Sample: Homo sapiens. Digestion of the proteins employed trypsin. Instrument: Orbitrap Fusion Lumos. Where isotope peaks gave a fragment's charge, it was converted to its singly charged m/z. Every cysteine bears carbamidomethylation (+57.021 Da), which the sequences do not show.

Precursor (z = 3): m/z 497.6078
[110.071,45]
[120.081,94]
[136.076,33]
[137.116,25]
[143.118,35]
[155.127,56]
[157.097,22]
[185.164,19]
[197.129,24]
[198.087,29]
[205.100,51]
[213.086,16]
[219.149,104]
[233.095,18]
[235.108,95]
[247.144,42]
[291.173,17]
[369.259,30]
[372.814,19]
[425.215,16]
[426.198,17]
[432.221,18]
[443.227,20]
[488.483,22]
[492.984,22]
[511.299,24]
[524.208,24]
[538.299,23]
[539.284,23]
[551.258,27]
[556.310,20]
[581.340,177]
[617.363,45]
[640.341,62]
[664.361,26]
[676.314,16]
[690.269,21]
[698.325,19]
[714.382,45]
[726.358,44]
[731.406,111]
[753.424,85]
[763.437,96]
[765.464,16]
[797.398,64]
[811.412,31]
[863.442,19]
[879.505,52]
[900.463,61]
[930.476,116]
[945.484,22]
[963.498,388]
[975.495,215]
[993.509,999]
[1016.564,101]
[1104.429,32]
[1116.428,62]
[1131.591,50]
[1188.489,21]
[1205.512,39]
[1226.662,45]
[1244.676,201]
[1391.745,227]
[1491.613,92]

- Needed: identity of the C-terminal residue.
  Lysine, i.e. K.

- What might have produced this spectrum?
  1. VFLDHNALPDTLK[+8.0142] - 99%

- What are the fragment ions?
  155.127  y1
369.259  y3
581.340  y5
291.173  y5(2+)
765.464  y7
879.505  y8
1016.564  y9
1131.591  y10
1244.676  y11
1391.745  y12
247.144  b2
726.358  b6
797.398  b7
137.116  y1-H2O
1226.662  y11-H2O
219.149  a2
110.071  Imm-H
120.081  Imm-F

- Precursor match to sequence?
  theoretical_mz=497.6080; error=-0.3 ppm.

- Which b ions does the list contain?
  b2, b6 and b7.

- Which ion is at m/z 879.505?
  The peak at m/z 879.505 comes from y8, that is, the last 8 residues (NALPDTLK), charge 1+.

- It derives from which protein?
  Integrin beta-2 (ITGB2, P05107), residues 367 to 379.